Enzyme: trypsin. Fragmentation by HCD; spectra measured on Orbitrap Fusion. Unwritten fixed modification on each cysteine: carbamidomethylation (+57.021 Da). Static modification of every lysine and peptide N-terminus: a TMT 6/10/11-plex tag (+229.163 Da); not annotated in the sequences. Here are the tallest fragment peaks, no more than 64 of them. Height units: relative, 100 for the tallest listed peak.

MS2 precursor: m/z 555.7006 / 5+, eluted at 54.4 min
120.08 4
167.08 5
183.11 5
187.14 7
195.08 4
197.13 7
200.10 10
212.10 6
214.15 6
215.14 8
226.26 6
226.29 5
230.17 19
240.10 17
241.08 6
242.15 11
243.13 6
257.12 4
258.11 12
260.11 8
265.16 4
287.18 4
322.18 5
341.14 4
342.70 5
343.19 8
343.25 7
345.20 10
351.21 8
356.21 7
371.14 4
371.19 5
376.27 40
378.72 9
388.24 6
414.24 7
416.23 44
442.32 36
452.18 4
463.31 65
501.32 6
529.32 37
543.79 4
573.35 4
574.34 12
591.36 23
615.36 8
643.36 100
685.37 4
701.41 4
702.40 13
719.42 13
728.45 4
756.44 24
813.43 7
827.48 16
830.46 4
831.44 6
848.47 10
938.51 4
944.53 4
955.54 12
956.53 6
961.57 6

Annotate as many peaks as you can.
376.27,y1 +K
463.31,y2 +S
591.36,y3 +Q
719.42,y4 +Q
848.47,y5 +E
345.20,b1 +D
416.23,b2 +A
529.32,b3 +L
643.36,b4 +N
756.44,b5 +L
827.48,b6 +A
955.54,b7 +Q
573.35,y3-H2O
574.34,y3-NH3
287.18,y3-H2O 2+
701.41,y4-H2O
702.40,y4-NH3
351.21,y4-H2O 2+
830.46,y5-H2O
831.44,y5-NH3
944.53,y6-NH3
938.51,b7-NH3
388.24,a2
501.32,a3
615.36,a4
728.45,a5
187.14,int TL-CO
197.13,int TL-H2O
200.10,int AQ
214.15,int LQ-CO
215.14,int TL
240.10,int QE-H2O
242.15,int LQ
243.13,int LE
257.12,int QQ
258.11,int QE
260.11,int QM
343.19,int QTL
371.19,int QLE
230.17,whole tag

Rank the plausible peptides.
DALNLAQMQEQTLQLEQQSK [firm, 99%]

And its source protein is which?
ATPase family AAA domain-containing protein 3A (ATAD3A, Q9NVI7), residues 73 to 92; the same sequence is also encoded elsewhere (other genes: 1).

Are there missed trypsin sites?
No site was missed.

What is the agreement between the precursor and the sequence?
We calculate m/z 555.7010, so the error is -0.7 ppm.